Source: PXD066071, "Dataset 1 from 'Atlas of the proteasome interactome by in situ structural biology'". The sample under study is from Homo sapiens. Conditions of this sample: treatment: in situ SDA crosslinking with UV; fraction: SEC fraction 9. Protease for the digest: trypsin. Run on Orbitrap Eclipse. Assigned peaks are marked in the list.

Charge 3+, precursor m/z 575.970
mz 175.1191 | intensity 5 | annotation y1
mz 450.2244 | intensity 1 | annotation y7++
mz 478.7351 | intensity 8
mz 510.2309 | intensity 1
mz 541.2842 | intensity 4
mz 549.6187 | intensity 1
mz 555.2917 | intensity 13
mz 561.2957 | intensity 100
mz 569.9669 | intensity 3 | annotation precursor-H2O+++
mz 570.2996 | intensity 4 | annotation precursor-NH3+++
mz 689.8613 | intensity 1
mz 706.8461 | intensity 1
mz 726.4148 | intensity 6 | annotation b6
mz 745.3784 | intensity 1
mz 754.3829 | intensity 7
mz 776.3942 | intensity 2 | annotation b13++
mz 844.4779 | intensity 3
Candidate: LREVVETPLLHPER with a calcium ion in place of two protons (+37.947 Da) (unlocalised) (prob. 40%)